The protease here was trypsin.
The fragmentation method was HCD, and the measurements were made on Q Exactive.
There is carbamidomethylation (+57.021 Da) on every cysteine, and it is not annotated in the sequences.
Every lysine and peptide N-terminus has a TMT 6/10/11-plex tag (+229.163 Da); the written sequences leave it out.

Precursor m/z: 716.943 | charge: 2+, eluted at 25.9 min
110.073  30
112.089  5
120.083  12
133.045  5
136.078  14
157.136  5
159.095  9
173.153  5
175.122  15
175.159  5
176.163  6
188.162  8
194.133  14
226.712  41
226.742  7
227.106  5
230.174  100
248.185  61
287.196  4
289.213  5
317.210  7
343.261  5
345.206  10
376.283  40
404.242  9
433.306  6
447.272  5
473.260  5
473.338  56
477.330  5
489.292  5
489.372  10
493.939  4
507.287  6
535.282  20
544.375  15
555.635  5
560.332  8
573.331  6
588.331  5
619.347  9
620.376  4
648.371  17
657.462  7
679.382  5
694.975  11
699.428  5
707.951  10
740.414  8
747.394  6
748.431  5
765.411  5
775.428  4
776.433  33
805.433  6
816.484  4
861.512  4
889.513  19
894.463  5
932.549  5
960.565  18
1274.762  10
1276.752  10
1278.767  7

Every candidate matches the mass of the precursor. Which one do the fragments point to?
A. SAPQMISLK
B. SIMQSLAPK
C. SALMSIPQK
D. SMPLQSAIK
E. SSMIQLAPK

E. In terms of matched b and y ions, the counts are 3 for A, 8 for B, 3 for C, 3 for D and 11 for E.

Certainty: confident, 99%
Annotation:
ion	m/z
y1 +K	376.283
y2 +P	473.338
y3 +A	544.375
y4 +L	657.462
b1 +S	317.210
b2 +S	404.242
b3 +M	535.282
b4 +I	648.371
b5 +Q	776.433
b6 +L	889.513
b7 +A	960.565
a1	289.213
a3	507.287
a4	620.376
a5	748.431
a6	861.512
a7	932.549
whole tag	230.174